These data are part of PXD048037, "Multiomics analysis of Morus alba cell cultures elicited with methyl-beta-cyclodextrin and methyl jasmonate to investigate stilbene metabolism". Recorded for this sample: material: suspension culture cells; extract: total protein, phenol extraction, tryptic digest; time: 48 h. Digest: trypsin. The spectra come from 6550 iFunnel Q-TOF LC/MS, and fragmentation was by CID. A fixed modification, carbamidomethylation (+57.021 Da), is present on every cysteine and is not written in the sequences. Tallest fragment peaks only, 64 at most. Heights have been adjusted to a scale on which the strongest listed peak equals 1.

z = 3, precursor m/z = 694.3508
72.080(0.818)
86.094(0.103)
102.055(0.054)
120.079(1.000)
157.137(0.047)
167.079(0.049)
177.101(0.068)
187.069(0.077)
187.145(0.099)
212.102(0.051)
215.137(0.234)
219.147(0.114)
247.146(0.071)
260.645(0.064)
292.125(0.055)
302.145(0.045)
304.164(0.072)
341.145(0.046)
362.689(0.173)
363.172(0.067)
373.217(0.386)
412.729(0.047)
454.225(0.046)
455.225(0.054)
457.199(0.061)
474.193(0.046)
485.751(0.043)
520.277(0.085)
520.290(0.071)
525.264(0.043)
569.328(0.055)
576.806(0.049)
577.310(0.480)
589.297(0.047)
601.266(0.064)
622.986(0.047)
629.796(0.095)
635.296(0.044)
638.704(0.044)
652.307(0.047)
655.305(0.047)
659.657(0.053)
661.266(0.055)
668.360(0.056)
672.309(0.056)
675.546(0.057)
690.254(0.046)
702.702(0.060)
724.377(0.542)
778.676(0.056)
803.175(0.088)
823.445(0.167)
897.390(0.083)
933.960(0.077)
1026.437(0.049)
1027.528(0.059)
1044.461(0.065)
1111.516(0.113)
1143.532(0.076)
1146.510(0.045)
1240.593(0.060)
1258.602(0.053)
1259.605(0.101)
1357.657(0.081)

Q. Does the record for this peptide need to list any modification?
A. No, none.

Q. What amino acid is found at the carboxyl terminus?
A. It is arginine (R).

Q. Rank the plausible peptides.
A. ITPNELAEADGFVFGFPTR
Match confidence: 99%

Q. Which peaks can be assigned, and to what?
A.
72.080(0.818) [V immonium]
86.094(0.103) [L/I immonium]
102.055(0.054) [E immonium]
120.079(1.000) [F immonium]
157.137(0.047) [?]
167.079(0.049) [?]
177.101(0.068) [?]
187.069(0.077) [AD internal]
187.145(0.099) [a2]
212.102(0.051) [PN internal]
215.137(0.234) [b2]
219.147(0.114) [?]
247.146(0.071) [?]
260.645(0.064) [y4^2]
292.125(0.055) [?]
302.145(0.045) [?]
304.164(0.072) [GFV internal]
341.145(0.046) [PNE internal]
362.689(0.173) [y6^2]
363.172(0.067) [?]
373.217(0.386) [y3]
412.729(0.047) [?]
454.225(0.046) [PNEL internal]
455.225(0.054) [?]
457.199(0.061) [?]
474.193(0.046) [?]
485.751(0.043) [y8^2]
520.277(0.085) [?]
520.290(0.071) [y4]
525.264(0.043) [PNELA internal]
569.328(0.055) [?]
576.806(0.049) [?]
577.310(0.480) [y5]
589.297(0.047) [?]
601.266(0.064) [?]
622.986(0.047) [?]
629.796(0.095) [?]
635.296(0.044) [?]
638.704(0.044) [?]
652.307(0.047) [?]
655.305(0.047) [?]
659.657(0.053) [?]
661.266(0.055) [?]
668.360(0.056) [b6]
672.309(0.056) [?]
675.546(0.057) [?]
690.254(0.046) [?]
702.702(0.060) [?]
724.377(0.542) [y6]
778.676(0.056) [?]
803.175(0.088) [?]
823.445(0.167) [y7]
897.390(0.083) [?]
933.960(0.077) [y17^2]
1026.437(0.049) [?]
1027.528(0.059) [y9]
1044.461(0.065) [?]
1111.516(0.113) [b11]
1143.532(0.076) [?]
1146.510(0.045) [?]
1240.593(0.060) [b12-18]
1258.602(0.053) [b12]
1259.605(0.101) [?]
1357.657(0.081) [b13]

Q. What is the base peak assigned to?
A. The ion at m/z 120.079 is F immonium, corresponding to the immonium ion of phenylalanine.

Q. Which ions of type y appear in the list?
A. y3, y4, y5, y6, y7, y8, y9 and y17.